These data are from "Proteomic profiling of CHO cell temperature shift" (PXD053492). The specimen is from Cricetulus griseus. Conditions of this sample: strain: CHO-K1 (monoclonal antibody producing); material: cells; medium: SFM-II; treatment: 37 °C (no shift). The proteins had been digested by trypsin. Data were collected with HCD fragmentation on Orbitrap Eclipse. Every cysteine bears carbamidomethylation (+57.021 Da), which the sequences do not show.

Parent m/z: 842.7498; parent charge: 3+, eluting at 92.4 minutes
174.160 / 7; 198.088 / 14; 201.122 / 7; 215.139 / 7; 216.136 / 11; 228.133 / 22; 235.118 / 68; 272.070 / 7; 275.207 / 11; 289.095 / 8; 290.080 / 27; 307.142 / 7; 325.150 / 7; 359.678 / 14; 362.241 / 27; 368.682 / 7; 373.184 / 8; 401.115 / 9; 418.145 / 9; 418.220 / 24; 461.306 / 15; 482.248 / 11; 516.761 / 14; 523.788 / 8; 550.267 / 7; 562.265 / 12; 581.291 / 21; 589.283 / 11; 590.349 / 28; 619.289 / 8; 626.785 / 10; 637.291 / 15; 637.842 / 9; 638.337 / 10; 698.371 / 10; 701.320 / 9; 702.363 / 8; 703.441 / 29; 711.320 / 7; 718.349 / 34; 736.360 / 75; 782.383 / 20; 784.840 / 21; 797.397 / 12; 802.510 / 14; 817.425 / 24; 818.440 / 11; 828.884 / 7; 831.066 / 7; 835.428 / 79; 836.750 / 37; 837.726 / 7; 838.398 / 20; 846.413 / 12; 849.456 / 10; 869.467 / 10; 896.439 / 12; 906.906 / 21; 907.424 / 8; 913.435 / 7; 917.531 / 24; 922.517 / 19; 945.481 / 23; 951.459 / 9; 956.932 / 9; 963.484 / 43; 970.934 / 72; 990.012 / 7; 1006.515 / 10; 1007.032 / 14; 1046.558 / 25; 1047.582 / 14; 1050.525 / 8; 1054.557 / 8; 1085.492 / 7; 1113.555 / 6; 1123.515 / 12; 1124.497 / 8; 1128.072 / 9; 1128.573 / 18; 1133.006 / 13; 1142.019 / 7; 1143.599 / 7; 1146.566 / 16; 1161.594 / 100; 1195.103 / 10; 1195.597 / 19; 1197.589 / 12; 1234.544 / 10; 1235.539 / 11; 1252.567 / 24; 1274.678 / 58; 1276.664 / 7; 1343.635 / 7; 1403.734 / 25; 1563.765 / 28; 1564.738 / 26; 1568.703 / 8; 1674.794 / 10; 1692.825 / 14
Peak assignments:
275.207 y2 +KK
362.241 y3 +S
461.306 y4 +V
590.349 y5 +E
703.441 y6 +I
802.510 y7 +V
917.531 y8 +D
1046.558 y9 +E
523.788 y9 2+
1161.594 y10 +D
1274.678 y11 +I
637.842 y11 2+
1403.734 y12 +E
702.363 y12 2+
1563.765 y13 +C
782.383 y13 2+
846.413 y14 2+ +Q
945.481 y16 2+ +VV
1146.566 y20 2+
1195.103 y21 2+ +P
235.118 b2 +HP
550.267 b5 +SVE
637.291 b6 +S
736.360 b7 +V
368.682 b7 2+
835.428 b8 +V
418.220 b8 2+
963.484 b9 +Q
482.248 b9 2+
1123.515 b10 +C
562.265 b10 2+
1252.567 b11 +E
626.785 b11 2+
1143.599 y10-H2O
1674.794 y14-NH3
619.289 b6-H2O
718.349 b7-H2O
359.678 b7-H2O 2+
817.425 b8-H2O
1234.544 b11-H2O
1235.539 b11-NH3
836.750 parent-H2O 3+
216.136 internal-SK
228.133 internal-VQ
272.070 internal-CE-H2O
289.095 internal-QC
290.080 internal-CE
1195.597 y21 2+ isotope
ID: HPSVESVVQCEIDEDVIEVSKK [0.99]
Mods: only the fixed ones
Formula: C107H176N28O40S
Monoisotopic mass: 2525.2319 Da
Share of listed intensity explained: 64%
Bonds covered: 18 of 21
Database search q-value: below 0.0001